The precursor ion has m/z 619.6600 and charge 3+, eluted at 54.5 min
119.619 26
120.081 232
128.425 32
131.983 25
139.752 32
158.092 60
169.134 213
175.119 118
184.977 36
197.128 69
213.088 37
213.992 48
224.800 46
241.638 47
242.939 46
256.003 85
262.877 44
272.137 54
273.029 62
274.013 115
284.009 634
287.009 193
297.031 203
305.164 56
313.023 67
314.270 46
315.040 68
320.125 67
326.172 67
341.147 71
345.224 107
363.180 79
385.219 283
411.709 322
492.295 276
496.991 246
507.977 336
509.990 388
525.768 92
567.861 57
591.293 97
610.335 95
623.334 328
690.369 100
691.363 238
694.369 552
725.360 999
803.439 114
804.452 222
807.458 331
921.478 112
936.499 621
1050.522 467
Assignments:
mz,ion
175.119,y1
345.224,y3
492.295,y4
623.334,y5
694.369,y6
807.458,y7
936.499,y8
272.137,b2
385.219,b3
241.638,b4++
610.335,b5
725.360,b6
363.180,b6++
411.709,b7++
921.478,b8
1050.522,b9
525.768,b9++
158.092,y1-NH3
169.134,PV-CO internal
197.128,PV internal
213.088,DP internal
326.172,DLP internal
341.147,PQD internal
120.081,Imm-F
First choice: RDLPQDPVELAMFGLR (firm)
Chemical formula: C82H133N23O24S | Organism: Homo sapiens

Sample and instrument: Taxon: Homo sapiens. How were the ions fragmented? By HCD.